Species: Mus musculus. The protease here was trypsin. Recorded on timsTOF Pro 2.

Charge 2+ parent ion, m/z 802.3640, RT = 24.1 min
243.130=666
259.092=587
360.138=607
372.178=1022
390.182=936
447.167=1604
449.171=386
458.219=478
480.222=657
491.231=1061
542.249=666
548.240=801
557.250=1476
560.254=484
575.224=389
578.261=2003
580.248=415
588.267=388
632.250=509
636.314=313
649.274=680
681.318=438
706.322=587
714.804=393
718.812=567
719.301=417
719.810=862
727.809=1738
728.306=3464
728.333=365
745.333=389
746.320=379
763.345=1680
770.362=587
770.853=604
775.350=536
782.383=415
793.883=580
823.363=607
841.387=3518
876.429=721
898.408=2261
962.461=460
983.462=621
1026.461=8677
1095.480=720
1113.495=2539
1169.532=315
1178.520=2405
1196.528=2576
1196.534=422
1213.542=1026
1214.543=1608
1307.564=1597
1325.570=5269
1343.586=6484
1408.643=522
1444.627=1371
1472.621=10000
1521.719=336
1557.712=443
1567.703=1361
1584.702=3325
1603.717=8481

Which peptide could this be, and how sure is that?
NEVHTM(ox)LGQSTEEI
Certainty: very high, 99%

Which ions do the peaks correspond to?
y3 390.182
y4 491.231
y5 578.261
y6 706.322
y7 763.345
y8 876.429
y13++ 745.333
b4 480.222
b6 728.306
b7 841.387
b8 898.408
b9 1026.461
b10 1113.495
b10++ 557.250
b11 1214.543
b12 1343.586
b13 1472.621
y2-H2O 243.130
y3-H2O 372.178
y5-H2O 560.254
y7-NH3 746.320
b7-H2O 823.363
b9-CH4SO 962.461
b10-H2O 1095.480
b10-H2O++ 548.240
b11-H2O 1196.534
b12-H2O 1325.570
b13-H2O++ 727.809
a13 1444.627
precursor-CH4SO++ 770.362
precursor 1603.717
EE internal 259.092
TEE internal 360.138

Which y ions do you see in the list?
y3, y4, y5, y6, y7, y8 and y13.